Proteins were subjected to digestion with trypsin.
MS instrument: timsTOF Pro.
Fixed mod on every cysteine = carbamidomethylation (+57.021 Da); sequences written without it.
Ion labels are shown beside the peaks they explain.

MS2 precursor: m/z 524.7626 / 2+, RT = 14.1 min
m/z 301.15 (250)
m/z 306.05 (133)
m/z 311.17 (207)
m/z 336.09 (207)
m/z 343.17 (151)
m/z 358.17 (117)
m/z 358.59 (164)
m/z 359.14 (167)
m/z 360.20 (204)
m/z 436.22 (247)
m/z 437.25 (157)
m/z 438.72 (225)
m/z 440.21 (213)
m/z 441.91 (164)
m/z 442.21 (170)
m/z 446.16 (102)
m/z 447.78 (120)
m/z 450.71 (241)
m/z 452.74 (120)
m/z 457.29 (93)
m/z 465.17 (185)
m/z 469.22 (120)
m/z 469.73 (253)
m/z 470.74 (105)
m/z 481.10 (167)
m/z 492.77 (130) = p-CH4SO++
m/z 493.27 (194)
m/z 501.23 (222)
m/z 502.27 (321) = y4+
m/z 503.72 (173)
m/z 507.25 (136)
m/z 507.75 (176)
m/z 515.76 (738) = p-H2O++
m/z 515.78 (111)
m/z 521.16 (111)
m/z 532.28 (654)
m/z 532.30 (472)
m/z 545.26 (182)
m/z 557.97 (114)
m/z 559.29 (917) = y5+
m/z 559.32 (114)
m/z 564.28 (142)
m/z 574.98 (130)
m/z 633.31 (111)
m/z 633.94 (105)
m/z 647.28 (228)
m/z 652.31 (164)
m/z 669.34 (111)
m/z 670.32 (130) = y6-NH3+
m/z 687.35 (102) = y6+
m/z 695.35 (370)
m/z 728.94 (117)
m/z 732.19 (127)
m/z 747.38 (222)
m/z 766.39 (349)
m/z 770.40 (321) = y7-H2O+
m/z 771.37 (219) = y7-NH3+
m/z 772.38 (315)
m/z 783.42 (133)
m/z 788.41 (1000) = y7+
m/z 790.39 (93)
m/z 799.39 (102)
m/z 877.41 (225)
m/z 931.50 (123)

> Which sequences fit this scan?
LM[Oxidation]TQGQQAR
Estimated probability: 99%
Also possible: n/a

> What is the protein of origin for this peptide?
Riboflavin biosynthesis protein (CCNA_00740, A0A0H3C659), residues 73 to 81.

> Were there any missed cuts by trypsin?
None were missed.